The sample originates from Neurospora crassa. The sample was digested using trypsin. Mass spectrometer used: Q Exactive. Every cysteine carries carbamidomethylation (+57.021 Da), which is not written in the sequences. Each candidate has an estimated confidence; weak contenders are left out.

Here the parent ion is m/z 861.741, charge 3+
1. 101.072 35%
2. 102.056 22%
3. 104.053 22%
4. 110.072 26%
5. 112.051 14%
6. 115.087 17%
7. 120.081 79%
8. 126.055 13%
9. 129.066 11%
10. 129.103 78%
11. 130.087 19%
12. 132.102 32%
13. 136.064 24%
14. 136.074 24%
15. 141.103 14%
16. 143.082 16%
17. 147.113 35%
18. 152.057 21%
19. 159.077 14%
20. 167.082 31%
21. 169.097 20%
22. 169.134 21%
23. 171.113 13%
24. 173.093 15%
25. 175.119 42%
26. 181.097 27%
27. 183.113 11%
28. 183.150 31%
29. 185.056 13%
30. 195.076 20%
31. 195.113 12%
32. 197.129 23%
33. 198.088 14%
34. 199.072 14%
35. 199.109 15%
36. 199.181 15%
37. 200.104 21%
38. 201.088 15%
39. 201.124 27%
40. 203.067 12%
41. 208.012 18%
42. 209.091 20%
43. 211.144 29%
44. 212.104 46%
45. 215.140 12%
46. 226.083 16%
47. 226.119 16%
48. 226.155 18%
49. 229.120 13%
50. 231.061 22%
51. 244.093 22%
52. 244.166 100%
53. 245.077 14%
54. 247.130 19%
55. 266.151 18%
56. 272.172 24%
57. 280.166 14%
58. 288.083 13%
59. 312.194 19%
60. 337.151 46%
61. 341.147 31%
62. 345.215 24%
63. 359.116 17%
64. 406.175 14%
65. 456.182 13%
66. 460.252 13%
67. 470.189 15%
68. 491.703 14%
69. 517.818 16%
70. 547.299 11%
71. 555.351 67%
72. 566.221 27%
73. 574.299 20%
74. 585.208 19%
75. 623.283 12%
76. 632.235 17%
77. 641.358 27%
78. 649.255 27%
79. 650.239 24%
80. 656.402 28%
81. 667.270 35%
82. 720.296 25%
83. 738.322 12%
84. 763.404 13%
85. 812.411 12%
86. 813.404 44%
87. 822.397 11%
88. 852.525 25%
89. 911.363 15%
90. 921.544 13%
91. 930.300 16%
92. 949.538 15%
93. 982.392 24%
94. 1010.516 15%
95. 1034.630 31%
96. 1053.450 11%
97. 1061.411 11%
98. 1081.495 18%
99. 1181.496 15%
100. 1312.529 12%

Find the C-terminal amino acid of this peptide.
K, lysine.

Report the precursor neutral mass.
2582.201 Da, where the mass equals 3 times (m/z − 1.00728).

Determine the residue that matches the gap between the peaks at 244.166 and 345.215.
Peak-to-peak difference 101.049; matches threonine (T), residue mass 101.048.

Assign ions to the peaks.
147.113 is y1; 244.166 is y2; 345.215 is y3; 555.351 is y5; 656.402 is y6; 852.525 is y8; 209.091 is b2; 337.151 is b3; 566.221 is b5; 667.270 is b6; 129.103 is y1-H2O; 130.087 is y1-NH3; 226.155 is y2-H2O; 921.544 is y9-H3PO4; 1034.630 is y10-H3PO4; 517.818 is y10-H3PO4 2+; 649.255 is b6-H2O; 650.239 is b6-NH3; 720.296 is b7-H2O; 181.097 is a2; 244.093 is internal-AGD; 288.083 is internal-GDD; 312.194 is internal-TPL; 101.072 is imm(Q); 102.056 is imm(E)

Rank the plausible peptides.
[-17.0265]-QPQNDTAEAGDDLIIS[+79.9663]PVTPLTPK 99%

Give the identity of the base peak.
m/z 244.166 represents y2, namely the last 2 residues (PK), charge 1+.

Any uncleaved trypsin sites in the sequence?
Count: 0.